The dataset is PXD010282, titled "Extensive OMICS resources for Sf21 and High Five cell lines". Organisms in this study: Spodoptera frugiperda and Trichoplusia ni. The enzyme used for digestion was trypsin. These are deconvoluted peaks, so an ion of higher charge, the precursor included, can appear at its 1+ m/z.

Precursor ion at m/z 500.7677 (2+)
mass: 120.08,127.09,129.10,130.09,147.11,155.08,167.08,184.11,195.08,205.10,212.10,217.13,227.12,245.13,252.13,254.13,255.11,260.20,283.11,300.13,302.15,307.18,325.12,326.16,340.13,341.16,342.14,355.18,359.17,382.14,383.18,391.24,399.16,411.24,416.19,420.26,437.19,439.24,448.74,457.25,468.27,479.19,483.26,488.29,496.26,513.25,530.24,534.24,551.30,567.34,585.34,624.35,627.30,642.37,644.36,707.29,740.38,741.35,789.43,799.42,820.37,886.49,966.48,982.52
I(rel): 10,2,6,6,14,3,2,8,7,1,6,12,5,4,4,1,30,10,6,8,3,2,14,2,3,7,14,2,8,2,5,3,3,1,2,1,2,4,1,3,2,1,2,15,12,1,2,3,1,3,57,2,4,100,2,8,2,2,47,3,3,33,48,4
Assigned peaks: 147.11 [y1 +K], 260.20 [y2 +L], 391.24 [y3 +M], 488.29 [y4 +P], 585.34 [y5 +P], 642.37 [y6 +G], 789.43 [y7 +F], 886.49 [y8 +P], 212.10 [b2 +NP], 359.17 [b3 +F], 416.19 [b4 +G], 513.25 [b5 +P], 129.10 [y1-H2O], 130.09 [y1-NH3], 195.08 [b2-NH3], 341.16 [b3-H2O], 342.14 [b3-NH3], 184.11 [a2], 127.09 [int(GP-CO)], 155.08 [int(GP)], 205.10 [int(FG)], 217.13 [int(PF-CO)], 245.13 [int(PF)], 252.13 [int(GPP)], 302.15 [int(PFG)], 383.18 [int(GPPM)], 439.24 [int(PPML)], 627.30 [int(PFGPPM)], 120.08 [immonium F]
Proposed sequence: NPFGPPMLK - almost certain, 99%
PTMs: none | Calculated mass: 999.5212 Da | Precursor error: -0.3 ppm | Cleavages seen: 8 of 8 | Species: Trichoplusia ni | Precursor neutral mass: 999.521 Da